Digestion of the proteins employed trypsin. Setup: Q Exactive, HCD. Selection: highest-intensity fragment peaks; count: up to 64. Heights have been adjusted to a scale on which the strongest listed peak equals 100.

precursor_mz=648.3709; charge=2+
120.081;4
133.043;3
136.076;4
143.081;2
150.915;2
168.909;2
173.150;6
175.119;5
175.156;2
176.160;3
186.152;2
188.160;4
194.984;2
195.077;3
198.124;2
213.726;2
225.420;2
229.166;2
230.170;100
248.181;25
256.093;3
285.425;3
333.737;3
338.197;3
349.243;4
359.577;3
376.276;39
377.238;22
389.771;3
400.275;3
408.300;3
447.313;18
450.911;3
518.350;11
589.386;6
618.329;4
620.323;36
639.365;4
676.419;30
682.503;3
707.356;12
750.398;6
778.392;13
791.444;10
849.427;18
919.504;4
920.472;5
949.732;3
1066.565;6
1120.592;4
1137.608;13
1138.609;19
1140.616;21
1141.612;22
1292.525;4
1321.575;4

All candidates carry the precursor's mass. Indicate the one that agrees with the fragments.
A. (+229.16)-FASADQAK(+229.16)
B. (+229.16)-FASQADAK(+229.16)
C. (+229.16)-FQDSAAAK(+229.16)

C
Matched b and y ions: 6 for A, 6 for B and 13 for C.

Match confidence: high, 99%
Explained peaks: 376.276 is y1, 447.313 is y2, 518.350 is y3, 589.386 is y4, 676.419 is y5, 791.444 is y6, 919.504 is y7, 377.238 is b1, 620.323 is b3, 707.356 is b4, 778.392 is b5, 849.427 is b6, 920.472 is b7, 349.243 is a1, 750.398 is a5, 639.365 is precursor-H2O²⁺, 143.081 is AA internal, 120.081 is F immonium, 230.170 is intact tag